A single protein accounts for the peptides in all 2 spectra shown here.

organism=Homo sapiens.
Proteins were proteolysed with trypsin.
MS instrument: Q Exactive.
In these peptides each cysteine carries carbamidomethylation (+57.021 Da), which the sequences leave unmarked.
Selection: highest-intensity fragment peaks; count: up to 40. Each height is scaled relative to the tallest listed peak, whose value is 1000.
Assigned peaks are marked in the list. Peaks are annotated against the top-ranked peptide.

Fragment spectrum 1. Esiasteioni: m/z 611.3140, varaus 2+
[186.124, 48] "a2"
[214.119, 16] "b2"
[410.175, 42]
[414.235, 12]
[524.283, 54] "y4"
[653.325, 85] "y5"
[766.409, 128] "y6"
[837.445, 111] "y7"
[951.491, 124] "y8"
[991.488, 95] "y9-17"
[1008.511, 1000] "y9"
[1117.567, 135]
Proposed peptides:
#1 NVGNALEYVSR (near certain)

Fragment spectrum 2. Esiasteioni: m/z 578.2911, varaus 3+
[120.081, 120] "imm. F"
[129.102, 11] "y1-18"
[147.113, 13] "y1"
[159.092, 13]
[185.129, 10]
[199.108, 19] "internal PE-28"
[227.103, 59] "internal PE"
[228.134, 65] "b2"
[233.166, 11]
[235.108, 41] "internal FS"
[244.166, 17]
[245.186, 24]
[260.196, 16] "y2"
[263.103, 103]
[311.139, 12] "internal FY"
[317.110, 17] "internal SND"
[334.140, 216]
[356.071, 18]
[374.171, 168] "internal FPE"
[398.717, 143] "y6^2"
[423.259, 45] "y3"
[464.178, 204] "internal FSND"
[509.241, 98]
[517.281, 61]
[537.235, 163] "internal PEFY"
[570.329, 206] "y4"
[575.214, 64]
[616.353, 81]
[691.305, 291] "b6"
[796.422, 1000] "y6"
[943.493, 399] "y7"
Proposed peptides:
#1 VQFSNDVFPEFYLK (near certain)

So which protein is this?
Collagen alpha-3(VI) chain (COL6A3, P12111).